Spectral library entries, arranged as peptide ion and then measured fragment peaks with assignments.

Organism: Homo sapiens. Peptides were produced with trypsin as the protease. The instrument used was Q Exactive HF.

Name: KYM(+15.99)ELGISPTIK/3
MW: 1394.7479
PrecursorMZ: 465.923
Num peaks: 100
120.081 13
122.081 100
129.102 82 y1-H2O
130.050 3
130.086 9 y1-NH3
136.075 11 Imm-Y
143.117 12
147.112 21 y1
157.097 4
159.076 9
171.112 5
173.128 5
175.118 13
181.097 6
183.149 3
185.092 4
187.071 4
187.144 9
199.107 8
201.123 6
213.123 3
215.138 5
220.104 3 b3^2
228.170 7
229.652 5 y4^2
230.081 4
242.186 5 y2-H2O
243.133 3
248.160 3
260.196 14 y2
268.128 7 int(SPT-H2O)
272.171 8
277.084 8
286.139 5 int(SPT)
293.699 4
294.180 7
311.105 5
318.164 5
343.197 3
358.209 4
360.198 3
361.244 13 y3
363.022 7
371.229 9 int(LGIS)
375.201 4 b3-CH4SO
381.212 7
399.222 4 int(ISPT)
403.228 6
408.205 5
433.085 6
439.200 11 b3
440.148 11 int(YM(+15.99)E)
440.285 9 y4-H2O
455.261 5
458.298 52 y4
473.283 3
483.776 4
486.234 3
489.338 6
504.245 9 b4-CH4SO
505.294 3
527.317 11 y5-H2O
540.247 8 a4
541.289 6
545.328 89 y5
550.232 7 b4-H2O
551.317 4
560.314 9
568.242 56 b4
586.392 10
589.308 25
592.326 6
601.330 20
608.381 3
610.254 7
627.879 4
645.366 4
653.330 4 a5
658.319 10
658.411 13 y6
662.361 8
674.347 7 b6-CH4SO
680.371 8
681.324 8 b5
704.334 95
710.352 6 a6
715.433 71 y7
720.337 11 b6-H2O
738.347 43 b6
782.424 13
805.385 6
828.515 3 y8
832.430 41
851.432 6 b7
931.499 16
954.536 4
1192.603 5
1210.615 13
1378.683 17
1395.660 6
Conf.: 0.99